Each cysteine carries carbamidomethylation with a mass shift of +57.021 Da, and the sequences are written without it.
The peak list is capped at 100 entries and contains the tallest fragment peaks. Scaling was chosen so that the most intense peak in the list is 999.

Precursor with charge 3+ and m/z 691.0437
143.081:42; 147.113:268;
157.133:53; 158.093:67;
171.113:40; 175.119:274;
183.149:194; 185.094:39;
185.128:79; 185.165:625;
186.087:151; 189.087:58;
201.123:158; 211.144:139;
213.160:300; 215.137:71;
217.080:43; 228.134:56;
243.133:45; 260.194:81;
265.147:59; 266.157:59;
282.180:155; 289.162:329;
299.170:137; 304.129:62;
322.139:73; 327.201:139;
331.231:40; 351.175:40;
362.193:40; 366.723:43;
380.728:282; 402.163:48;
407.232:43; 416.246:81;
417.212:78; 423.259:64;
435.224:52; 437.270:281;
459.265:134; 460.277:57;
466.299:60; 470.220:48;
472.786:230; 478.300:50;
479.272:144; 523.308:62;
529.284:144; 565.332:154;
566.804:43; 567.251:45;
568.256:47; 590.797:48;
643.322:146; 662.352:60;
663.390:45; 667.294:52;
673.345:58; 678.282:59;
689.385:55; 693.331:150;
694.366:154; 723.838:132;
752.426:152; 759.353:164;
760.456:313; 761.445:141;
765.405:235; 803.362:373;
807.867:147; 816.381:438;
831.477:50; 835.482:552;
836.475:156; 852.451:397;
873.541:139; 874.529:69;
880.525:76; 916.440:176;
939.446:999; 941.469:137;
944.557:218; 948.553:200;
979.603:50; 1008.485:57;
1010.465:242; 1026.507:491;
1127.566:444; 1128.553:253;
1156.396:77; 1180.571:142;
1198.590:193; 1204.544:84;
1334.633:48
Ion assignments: y1 (147.113), y2 (260.194), b2 (266.157), internal PIA (282.180), y3 (331.231), internal HNV (351.175), b3-H2O (362.193), b7^2 (380.728), b8^2 (437.270), internal PIALA (466.299), b9^2 (472.786), y4 (478.300), b4 (479.272), b10^2 (523.308), y5 (565.332), y12-H2O^2 (590.797), b14^2 (689.385), y6 (694.366), b7 (760.456), y7 (765.405), y8 (852.451), b8 (873.541), b9 (944.557), y10-H2O (1008.485), y10 (1026.507), y11 (1127.566), y12-H2O (1180.571), y12 (1198.590)
Assignment: KHNVPIALATSSSAESFALK
Certainty: 99%
Close rivals: -
Theoretical neutral mass: 2070.1110 Da
Explained intensity: 34%
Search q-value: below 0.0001
Stretches of unproven order: K1-H2, N3-V4, P5-A7

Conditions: The sample material stems from Nasonia vitripennis. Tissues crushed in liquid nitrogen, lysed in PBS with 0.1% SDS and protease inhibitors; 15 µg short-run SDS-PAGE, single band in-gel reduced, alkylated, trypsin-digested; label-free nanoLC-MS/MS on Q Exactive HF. The protein sample was treated with trypsin for digestion. Acquired on Q Exactive HF.